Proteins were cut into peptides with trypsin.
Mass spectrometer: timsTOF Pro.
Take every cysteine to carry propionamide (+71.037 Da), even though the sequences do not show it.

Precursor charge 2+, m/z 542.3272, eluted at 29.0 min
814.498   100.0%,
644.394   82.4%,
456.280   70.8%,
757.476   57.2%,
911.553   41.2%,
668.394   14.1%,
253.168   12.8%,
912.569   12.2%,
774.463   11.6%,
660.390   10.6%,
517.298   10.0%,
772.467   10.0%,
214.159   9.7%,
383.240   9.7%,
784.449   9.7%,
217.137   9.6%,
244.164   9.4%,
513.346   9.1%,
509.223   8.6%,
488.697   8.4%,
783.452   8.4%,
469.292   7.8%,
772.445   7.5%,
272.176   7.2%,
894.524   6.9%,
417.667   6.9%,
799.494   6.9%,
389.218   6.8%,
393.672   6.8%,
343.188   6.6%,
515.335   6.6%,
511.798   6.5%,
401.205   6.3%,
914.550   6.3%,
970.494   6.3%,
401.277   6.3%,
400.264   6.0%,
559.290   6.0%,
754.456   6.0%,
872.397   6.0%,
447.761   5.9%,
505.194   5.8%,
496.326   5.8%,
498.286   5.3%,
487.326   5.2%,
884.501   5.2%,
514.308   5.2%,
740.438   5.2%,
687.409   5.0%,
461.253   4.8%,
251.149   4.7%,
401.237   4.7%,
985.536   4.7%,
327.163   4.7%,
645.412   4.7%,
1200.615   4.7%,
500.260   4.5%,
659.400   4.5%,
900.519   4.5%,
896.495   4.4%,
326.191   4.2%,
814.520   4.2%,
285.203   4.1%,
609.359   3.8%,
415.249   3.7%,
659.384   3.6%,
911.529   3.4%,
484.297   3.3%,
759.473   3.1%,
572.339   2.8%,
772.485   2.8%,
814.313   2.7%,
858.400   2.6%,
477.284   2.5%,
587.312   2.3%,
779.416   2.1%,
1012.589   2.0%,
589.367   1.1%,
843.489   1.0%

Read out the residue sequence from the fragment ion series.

Precursor m/z 542.3272 at 2+ works out to 1082.640 Da neutral mass.

The y-ion series, read from the C-terminus, with a start of 19.018 (water plus a proton):
y2 244.164: +225.146 = possibly K + P
y3 400.264: +156.100 = R
y4 513.346: +113.082 = L/I
y5 644.394: +131.048 = M
y6 757.476: +113.082 = L/I
y7 814.498: +57.022 = G
y8 911.553: +97.055 = P
y9 1012.589: +101.036 = T
Subtracting the last y ion from MH+: 71.06 = A

That gives ATPGLMLR[225.146]; these steps do not settle the rest. I and L are not distinguished.

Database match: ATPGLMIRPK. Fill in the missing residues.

225.146 Da is PK, whose residues add up to 225.148.
Whole peptide: calculated 1082.627 Da, measured 1082.640.

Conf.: 0.99
Marked peaks: y_2 (244.164), b_4 (327.163), y_3-NH3 (383.240), y_3 (400.264), y_8-NH3^2 (447.761), y_8^2 (456.280), y_4-NH3 (496.326), y_9-NH3^2 (498.286), y_4 (513.346), y_5 (644.394), PGLMIR internal (668.394), y_6-NH3 (740.438), y_6 (757.476), y_7 (814.498), y_8-NH3 (894.524), y_8 (911.553), y_9 (1012.589)